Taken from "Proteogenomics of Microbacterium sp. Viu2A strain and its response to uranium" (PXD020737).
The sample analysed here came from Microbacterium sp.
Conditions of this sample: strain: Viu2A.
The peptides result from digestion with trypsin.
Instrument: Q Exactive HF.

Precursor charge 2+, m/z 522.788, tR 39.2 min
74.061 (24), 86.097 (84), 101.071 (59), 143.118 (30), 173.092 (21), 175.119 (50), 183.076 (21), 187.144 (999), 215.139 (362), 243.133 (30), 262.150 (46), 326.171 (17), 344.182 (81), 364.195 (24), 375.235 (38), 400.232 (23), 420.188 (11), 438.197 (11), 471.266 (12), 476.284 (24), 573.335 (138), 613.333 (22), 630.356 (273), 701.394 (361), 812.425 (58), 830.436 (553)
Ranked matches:
* TLEAGPTLSR (very strong)
Modifications: none | Molecular formula: C44H77N13O16 | Matched intensity: 94% | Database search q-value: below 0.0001
Fragment matches: 175.119 = y1 | 262.150 = y2 | 375.235 = y3 | 476.284 = y4 | 573.335 = y5 | 630.356 = y6 | 701.394 = y7 | 830.436 = y8 | 215.139 = b2 | 344.182 = b3 | 613.333 = y6-NH3 | 812.425 = y8-H2O | 326.171 = b3-H2O | 74.061 = a1 | 187.144 = a2 | 243.133 = internal LE | 86.097 = imm L/I